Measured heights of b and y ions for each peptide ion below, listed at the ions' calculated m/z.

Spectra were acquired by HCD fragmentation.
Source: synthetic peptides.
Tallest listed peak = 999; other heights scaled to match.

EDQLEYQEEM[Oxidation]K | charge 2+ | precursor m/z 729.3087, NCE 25
147.113|70 <y1+>
245.077|60 <b2+>
294.148|150 <y2+>
373.135|430 <b3+>
423.191|170 <y3+>
486.219|160 <b4+>
543.245|40 <y8++>
552.233|280 <y4+>
607.274|100 <y9++>
615.262|130 <b5+>
680.292|330 <y5+>
778.325|50 <b6+>
843.355|999 <y6+>
906.384|20 <b7+>
972.398|869 <y7+>
1035.427|30 <b8+>
1085.482|539 <y8+>
1164.469|20 <b9+>
1213.541|50 <y9+>
1311.505|30 <b10+>

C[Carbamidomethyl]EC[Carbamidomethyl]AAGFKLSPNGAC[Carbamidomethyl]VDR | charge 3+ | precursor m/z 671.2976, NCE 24
175.119|90 <y1+>
275.126|20 <y4++>
290.081|380 <b2+>
444.703|380 <y8++>
450.111|210 <b3+>
488.219|50 <y9++>
519.231|120 <b9++>
521.148|120 <b4+>
549.245|110 <y4+>
562.747|180 <b10++>
592.185|150 <b5+>
608.809|120 <y11++>
677.304|50 <y6+>
682.343|90 <y12++>
710.854|589 <y13++>
732.324|30 <b14++>
746.372|619 <y14++>
781.891|529 <y15++>
791.346|50 <y7+>
861.906|999 <y16++>
888.399|410 <y8+>
975.431|140 <y9+>
1088.515|80 <y10+>
1124.486|120 <b10+>

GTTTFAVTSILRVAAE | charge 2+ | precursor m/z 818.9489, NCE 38
148.060|120 <y1+>
159.076|110 <b2+>
219.098|100 <y2+>
260.124|10 <b3+>
290.135|20 <y3+>
361.172|30 <b4+>
508.240|20 <b5+>
545.304|200 <y5+>
579.277|20 <b6+>
658.388|220 <y6+>
678.346|10 <b7+>
771.472|170 <y7+>
858.504|370 <y8+>
959.552|999 <y9+>
1058.620|649 <y10+>
1129.658|739 <y11+>
1248.695|50 <b12+>
1276.726|290 <y12+>
1347.763|20 <b13+>
1377.774|70 <y13+>
1418.800|20 <b14+>
1478.821|10 <y14+>

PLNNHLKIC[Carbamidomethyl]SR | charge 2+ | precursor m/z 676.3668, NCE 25
175.119|180 <y1+>
211.144|190 <b2+>
262.151|150 <y2+>
325.187|200 <b3+>
422.182|410 <y3+>
439.230|180 <b4+>
457.255|150 <y7++>
514.277|150 <y8++>
535.266|450 <y4+>
571.298|999 <y9++>
576.289|470 <b5+>
627.840|519 <y10++>
663.361|719 <y5+>
689.373|549 <b6+>
776.445|709 <y6+>
817.468|180 <b7+>
913.504|420 <y7+>
930.552|190 <b8+>
1027.547|250 <y8+>
1141.589|180 <y9+>

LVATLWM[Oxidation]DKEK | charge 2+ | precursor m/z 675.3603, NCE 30
147.113|160 <y1+>
213.160|889 <b2+>
276.155|80 <y2+>
284.197|240 <b3+>
385.245|150 <b4+>
404.250|130 <y3+>
426.700|20 <y6++>
483.242|100 <y7++>
498.329|20 <b5+>
519.277|110 <y4+>
533.766|210 <y8++>
537.786|70 <b9++>
569.284|739 <y9++>
618.818|330 <y10++>
852.392|719 <y6+>
946.470|20 <b8+>
965.476|380 <y7+>
1066.524|420 <y8+>
1074.565|150 <b9+>
1137.561|999 <y9+>
1203.608|80 <b10+>
1236.629|60 <y10+>

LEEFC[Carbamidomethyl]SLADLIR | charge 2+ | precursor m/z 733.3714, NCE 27
175.119|180 <y1+>
243.134|999 <b2+>
288.203|130 <y2+>
372.177|619 <b3+>
401.287|200 <y3+>
474.253|110 <y8++>
516.314|310 <y4+>
519.245|140 <b4+>
547.787|100 <y9++>
587.351|659 <y5+>
612.308|60 <y10++>
676.829|30 <y11++>
679.276|50 <b5+>
700.435|310 <y6+>
766.308|30 <b6+>
787.467|869 <y7+>
879.392|20 <b7+>
947.498|949 <y8+>
950.429|10 <b8+>
1065.456|20 <b9+>
1094.566|649 <y9+>
1178.540|10 <b10+>
1223.609|609 <y10+>
1352.651|70 <y11+>

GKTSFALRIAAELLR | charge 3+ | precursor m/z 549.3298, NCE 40
175.119|310 <y1+>
186.124|330 <b2+>
287.171|40 <b3+>
288.203|20 <y2+>
401.287|100 <y3+>
471.298|20 <y8++>
527.840|40 <y9++>
530.330|30 <y4+>
563.359|110 <y10++>
601.367|60 <y5+>
636.893|170 <y11++>
672.404|120 <y6+>
680.409|529 <y12++>
730.933|999 <y13++>
736.435|20 <b14++>
785.488|100 <y7+>

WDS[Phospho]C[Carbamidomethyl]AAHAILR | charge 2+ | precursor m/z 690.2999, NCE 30
175.119|599 <y1+>
288.203|519 <y2+>
302.114|240 <b2+>
340.714|70 <y6++>
401.287|490 <y3+>
456.248|549 <y8++>
469.112|200 <b3+>
472.324|889 <y4+>
539.747|679 <y9++>
597.260|170 <y10++>
609.383|999 <y5+>
680.420|959 <y6+>
751.457|679 <y7+>
908.276|70 <b7+>
911.488|699 <y8+>
979.313|90 <b8+>
1078.486|190 <y9+>
1092.397|120 <b9+>
1193.513|120 <y10+>
1205.481|100 <b10+>

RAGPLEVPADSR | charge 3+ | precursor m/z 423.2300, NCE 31
175.119|30 <y1+>
191.614|20 <b4++>
248.156|10 <b5++>
262.151|470 <y2+>
273.138|430 <y5++>
285.167|130 <b3+>
312.677|10 <b6++>
377.178|70 <y3+>
382.220|20 <b4+>
448.215|180 <y4+>
495.304|210 <b5+>
545.268|799 <y5+>
624.346|999 <b6+>
644.336|50 <y6+>
723.415|120 <b7+>
773.379|20 <y7+>

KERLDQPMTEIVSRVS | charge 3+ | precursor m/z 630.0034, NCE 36
106.050|140 <y1+>
205.118|30 <y2+>
258.145|20 <b2+>
321.682|120 <b5++>
330.706|40 <y6++>
361.219|70 <y3+>
385.711|250 <b6++>
414.246|50 <b3+>
434.238|679 <b7++>
448.251|539 <y4+>
499.758|290 <b8++>
527.330|20 <b4+>
547.320|999 <y5+>
550.282|150 <b9++>
559.797|60 <y10++>
614.803|260 <b10++>
642.357|400 <b5+>
660.404|699 <y6+>
671.345|50 <b11++>
770.416|529 <b6+>
789.446|500 <y7+>
815.933|20 <y14++>
842.446|20 <b14++>
880.454|30 <y15++>
890.494|819 <y8+>
998.509|70 <b8+>
1021.535|130 <y9+>
1099.556|20 <b9+>
1118.587|60 <y10+>
1228.599|40 <b10+>

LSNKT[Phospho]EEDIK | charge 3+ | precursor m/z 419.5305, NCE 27
147.113|400 <y1+>
201.123|150 <b2+>
260.197|999 <y2+>
375.224|70 <y3+>
443.261|50 <b4+>
471.713|110 <y7++>
504.266|70 <y4+>
528.734|290 <y8++>
572.250|819 <y9++>
633.309|160 <y5+>

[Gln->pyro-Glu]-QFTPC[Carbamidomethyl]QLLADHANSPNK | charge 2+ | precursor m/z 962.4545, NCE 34
147.113|150 <y1+>
259.108|70 <b2+>
261.156|220 <y2+>
358.208|649 <y3+>
360.155|170 <b3+>
445.241|370 <y4+>
457.208|70 <b4+>
533.767|30 <y10++>
559.283|330 <y5+>
617.239|80 <b5+>
630.321|390 <y6+>
734.354|140 <y13++>
745.297|100 <b6+>
767.379|779 <y7+>
782.880|639 <y14++>
833.404|60 <y15++>
858.381|300 <b7+>
882.406|400 <y8+>
953.444|999 <y9+>
1066.528|859 <y10+>
1179.612|519 <y11+>
1294.589|50 <b11+>
1307.670|200 <y12+>
1467.701|100 <y13+>
1479.669|70 <b13+>
1564.754|130 <y14+>